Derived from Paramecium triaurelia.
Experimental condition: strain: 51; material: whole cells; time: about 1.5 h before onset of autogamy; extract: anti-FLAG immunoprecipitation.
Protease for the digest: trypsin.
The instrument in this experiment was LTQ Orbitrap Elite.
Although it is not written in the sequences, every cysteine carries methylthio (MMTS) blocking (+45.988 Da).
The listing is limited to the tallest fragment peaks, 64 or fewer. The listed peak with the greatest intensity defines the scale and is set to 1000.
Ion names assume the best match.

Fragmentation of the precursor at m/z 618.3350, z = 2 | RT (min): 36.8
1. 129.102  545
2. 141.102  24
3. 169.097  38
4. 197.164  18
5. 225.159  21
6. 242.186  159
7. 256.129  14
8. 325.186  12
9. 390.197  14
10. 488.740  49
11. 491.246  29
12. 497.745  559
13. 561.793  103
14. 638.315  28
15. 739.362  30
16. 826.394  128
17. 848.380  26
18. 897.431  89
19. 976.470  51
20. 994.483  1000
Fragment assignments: 390.197 = y3, 491.246 = y4, 638.315 = y5, 739.362 = y6, 826.394 = y7, 897.431 = y8, 994.483 = y9, 497.745 = y9²⁺, 561.793 = y10²⁺, 242.186 = b2, 129.102 = y1-H2O, 976.470 = y9-H2O, 488.740 = y9-H2O²⁺, 225.159 = b2-NH3, 141.102 = internal PA-CO, 169.097 = internal PA, 256.129 = internal PAS
Peptide candidates:
1) LKPASTFTNEK [near certain, 99%]
Error: -0.2 ppm
Explained intensity: 98%
Cleavages seen: 8 of 10
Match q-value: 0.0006
Neutral mass: 1234.655 Da